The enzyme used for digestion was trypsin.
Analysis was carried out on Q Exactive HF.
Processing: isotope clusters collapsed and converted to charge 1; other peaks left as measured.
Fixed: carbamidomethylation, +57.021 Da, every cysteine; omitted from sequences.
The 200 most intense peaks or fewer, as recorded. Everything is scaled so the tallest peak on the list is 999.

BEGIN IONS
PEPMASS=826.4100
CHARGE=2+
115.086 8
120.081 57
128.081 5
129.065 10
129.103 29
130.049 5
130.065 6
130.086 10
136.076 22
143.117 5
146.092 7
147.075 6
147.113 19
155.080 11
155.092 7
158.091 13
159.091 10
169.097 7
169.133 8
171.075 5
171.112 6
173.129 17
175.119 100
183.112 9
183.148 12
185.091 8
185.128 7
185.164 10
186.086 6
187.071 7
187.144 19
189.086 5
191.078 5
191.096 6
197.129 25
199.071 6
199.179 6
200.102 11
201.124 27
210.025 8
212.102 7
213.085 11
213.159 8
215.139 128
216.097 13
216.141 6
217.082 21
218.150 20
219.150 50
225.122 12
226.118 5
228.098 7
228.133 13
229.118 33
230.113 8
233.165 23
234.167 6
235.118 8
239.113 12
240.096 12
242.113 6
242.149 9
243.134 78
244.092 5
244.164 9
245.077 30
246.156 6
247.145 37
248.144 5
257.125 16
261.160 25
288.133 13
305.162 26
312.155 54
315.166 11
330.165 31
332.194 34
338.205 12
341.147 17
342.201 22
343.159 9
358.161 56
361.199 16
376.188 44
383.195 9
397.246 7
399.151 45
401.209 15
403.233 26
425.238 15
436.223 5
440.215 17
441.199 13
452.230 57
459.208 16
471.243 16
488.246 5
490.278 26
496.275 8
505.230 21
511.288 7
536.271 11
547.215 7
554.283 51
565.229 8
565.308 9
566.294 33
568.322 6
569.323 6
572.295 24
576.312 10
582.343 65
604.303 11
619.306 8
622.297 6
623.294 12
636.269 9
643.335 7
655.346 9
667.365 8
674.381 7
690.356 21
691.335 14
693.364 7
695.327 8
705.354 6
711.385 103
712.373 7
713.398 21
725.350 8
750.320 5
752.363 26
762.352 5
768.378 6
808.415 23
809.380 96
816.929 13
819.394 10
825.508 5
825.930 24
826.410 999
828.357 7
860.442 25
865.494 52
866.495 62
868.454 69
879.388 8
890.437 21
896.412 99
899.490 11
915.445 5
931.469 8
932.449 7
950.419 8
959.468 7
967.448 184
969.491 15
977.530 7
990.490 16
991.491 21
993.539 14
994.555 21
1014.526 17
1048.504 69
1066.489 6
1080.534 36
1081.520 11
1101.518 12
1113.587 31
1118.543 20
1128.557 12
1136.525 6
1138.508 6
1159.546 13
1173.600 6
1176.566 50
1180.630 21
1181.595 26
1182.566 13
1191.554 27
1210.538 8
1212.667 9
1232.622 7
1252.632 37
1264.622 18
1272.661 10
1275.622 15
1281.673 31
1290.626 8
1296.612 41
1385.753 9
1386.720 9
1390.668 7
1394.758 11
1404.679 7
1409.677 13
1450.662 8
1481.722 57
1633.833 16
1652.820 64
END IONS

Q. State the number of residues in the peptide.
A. 16 residues in total.

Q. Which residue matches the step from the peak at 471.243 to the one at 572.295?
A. The gap is 101.052, which matches threonine (T), residue mass 101.048.

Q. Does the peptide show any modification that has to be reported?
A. No modification to report.

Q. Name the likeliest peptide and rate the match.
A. EILDTIASGGEYANAK [0.99]

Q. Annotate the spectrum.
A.
  147.113 y1
  218.150 y2
  332.194 y3
  403.233 y4
  566.294 y5
  752.363 y7
  809.380 y8
  896.412 y9
  967.448 y10
  1080.534 y11
  1296.612 y13
  705.354 y14(2+)
  243.134 b2
  471.243 b4
  572.295 b5
  129.103 y1-H2O
  130.086 y1-NH3
  201.124 y2-NH3
  315.166 y3-NH3
  879.388 y9-NH3
  950.419 y10-NH3
  225.122 b2-H2O
  338.205 b3-H2O
  554.283 b5-H2O
  667.365 b6-H2O
  215.139 a2
  826.410 parent(2+)
  216.097 int. ASG
  244.092 int. GGE
  257.125 int. ANA
  312.155 int. LDT-H2O
  330.165 int. LDT
  342.201 int. ILD
  136.076 immonium Y
  216.141 a2 M+1

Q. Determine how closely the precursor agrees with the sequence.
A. The error is -2.8 ppm relative to the theoretical m/z of 826.4123.

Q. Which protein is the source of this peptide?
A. DUF4334 domain-containing protein (SRIMR7_40365, A0ABY3ZE54), residues 21 to 36.